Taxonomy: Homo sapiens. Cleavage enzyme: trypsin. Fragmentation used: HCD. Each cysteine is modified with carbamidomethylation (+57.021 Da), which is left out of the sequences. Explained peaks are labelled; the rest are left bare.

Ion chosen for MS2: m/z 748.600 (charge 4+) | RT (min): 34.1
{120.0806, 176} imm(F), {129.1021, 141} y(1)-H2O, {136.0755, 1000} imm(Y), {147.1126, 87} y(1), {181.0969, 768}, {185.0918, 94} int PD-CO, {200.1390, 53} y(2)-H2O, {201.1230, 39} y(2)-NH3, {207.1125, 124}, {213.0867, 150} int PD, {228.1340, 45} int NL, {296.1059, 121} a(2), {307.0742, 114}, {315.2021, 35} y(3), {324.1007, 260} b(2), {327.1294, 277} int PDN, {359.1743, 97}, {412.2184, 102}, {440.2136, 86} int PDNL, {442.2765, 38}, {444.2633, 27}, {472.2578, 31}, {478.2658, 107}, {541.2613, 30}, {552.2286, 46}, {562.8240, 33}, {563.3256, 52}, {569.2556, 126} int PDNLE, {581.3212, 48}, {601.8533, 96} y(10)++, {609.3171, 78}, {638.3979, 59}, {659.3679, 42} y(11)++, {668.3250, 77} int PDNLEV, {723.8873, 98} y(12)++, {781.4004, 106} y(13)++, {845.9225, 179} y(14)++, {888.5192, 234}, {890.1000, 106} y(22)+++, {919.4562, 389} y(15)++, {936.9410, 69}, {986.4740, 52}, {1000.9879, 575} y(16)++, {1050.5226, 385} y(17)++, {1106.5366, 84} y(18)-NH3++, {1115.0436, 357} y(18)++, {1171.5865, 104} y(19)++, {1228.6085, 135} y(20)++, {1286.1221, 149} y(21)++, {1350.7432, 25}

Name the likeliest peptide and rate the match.
YCPDNLEVYFEDEDRAELYRVPAK
Assignment confidence: near certain

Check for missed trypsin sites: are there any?
2, namely after R15 and R20.